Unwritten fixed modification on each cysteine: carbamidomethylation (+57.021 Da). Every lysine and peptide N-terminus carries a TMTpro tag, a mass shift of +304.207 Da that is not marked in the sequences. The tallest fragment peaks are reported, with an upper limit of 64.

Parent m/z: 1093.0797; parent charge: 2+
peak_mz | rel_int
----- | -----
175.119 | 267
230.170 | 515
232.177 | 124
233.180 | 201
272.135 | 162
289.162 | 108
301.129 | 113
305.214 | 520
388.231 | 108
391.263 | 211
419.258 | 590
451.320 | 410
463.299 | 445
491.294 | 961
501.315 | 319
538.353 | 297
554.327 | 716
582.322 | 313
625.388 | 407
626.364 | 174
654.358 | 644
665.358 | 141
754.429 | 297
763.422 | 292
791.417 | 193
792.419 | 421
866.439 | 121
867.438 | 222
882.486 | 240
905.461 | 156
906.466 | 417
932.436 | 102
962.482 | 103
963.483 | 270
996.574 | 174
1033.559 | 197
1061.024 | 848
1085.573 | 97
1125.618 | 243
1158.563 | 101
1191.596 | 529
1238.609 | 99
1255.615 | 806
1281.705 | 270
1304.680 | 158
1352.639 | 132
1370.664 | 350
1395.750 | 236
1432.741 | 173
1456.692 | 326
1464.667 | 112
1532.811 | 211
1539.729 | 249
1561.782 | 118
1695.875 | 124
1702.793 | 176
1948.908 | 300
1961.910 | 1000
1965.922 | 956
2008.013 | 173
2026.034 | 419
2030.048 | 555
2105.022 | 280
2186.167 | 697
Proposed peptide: WYHNGVELQESSK (0.99)
Mods: only the fixed ones | Molecular formula: C86[13C]14H151N21[15N]4O29 | Monoisotopic mass: 2184.1461 Da | Matched intensity: 25% | Protein match: Titin (TTN, Q8WZ42) | Species: Homo sapiens | Residues the ladder does not order: V6-L8
Fragment annotation: y1 (451.320), y2 (538.353), y3 (625.388), y4 (754.429), y5 (882.486), b1 (491.294), b2 (654.358), b3 (791.417), b4 (905.461), b5 (962.482), a1 (463.299), a2 (626.364), a3 (763.422), tag ion (305.214)

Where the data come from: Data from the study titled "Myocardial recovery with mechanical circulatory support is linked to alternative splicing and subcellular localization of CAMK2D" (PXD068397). Sample origin: Homo sapiens. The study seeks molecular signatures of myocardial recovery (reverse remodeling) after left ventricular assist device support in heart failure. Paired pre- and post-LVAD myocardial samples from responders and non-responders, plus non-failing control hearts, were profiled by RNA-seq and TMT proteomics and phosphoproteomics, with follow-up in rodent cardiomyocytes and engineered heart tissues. Enzyme: trypsin. The mass spectrometer used for acquisition was Q Exactive HF-X. The software merged each recognised isotope cluster into one peak at charge 1.